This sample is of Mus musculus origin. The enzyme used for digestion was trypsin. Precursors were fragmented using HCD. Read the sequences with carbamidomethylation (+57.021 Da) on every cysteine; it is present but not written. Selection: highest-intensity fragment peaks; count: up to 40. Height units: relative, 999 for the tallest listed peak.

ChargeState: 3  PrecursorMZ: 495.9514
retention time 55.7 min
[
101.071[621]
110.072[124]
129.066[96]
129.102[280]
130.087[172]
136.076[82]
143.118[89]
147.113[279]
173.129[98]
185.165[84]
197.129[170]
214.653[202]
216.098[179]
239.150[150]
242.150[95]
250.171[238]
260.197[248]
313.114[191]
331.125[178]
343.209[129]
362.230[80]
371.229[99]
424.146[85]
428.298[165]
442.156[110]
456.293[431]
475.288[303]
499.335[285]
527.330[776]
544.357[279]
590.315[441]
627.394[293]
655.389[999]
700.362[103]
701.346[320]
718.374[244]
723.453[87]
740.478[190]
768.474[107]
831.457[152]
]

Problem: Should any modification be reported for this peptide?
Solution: Nope.

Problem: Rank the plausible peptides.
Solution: VRSLAQLQDSQLK
Est. probability: 99%

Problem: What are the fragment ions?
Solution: 101.071 (immonium Q), 129.102 (y1-H2O), 130.087 (y1-NH3), 147.113 (y1), 216.098 (int(SQ)), 239.150 (b2-NH3), 242.150 (int(QL)), 260.197 (y2), 313.114 (int(QDS-H2O)), 331.125 (int(QDS)), 343.209 (b3), 371.229 (y3-NH3), 428.298 (a4), 456.293 (b4), 475.288 (y4), 499.335 (a5), 527.330 (b5), 590.315 (y5), 627.394 (a6), 655.389 (b6), 700.362 (y6-H2O), 701.346 (y6-NH3), 718.374 (y6), 740.478 (a7), 768.474 (b7), 831.457 (y7)